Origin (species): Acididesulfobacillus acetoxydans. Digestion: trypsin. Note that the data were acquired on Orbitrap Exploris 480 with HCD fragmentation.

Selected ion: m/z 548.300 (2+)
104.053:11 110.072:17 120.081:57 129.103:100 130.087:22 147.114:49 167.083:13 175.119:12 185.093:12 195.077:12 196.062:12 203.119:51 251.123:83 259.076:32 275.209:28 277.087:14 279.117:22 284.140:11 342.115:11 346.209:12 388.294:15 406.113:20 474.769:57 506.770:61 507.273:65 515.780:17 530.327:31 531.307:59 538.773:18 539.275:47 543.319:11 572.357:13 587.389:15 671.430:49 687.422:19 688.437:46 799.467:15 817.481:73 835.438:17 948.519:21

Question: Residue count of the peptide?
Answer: 9 residues.

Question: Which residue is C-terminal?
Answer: Lysine (K).

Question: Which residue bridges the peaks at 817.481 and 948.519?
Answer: The gap comes to 131.038. The residue that fits is methionine (M), residue mass 131.040.

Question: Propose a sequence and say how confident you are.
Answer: FMETLKAQK
Assignment confidence: 0.99

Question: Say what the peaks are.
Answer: y1-H2O = 129.10; a2 = 251.12; y7 = 817.48; imm. F = 120.08; y8 2+ = 474.77; y1 = 147.11; y6 = 688.44; y1-NH3 = 130.09; b2 = 279.12; y8 = 948.52; y7-H2O = 799.47; y5 = 587.39; y3 = 346.21; imm. M = 104.05

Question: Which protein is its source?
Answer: RNA polymerase sigma factor 54 interaction domain protein (DEACI_0791, A0A8S0X6T4), residues 66 to 74.

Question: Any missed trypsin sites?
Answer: Cleavage did not occur after K6; the total is 1.

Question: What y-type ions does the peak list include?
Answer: y1, y3, y5, y6, y7 and y8.

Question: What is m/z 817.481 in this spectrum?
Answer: The identity of the m/z 817.481 peak is y7: the last 7 residues (ETLKAQK), charge 1+.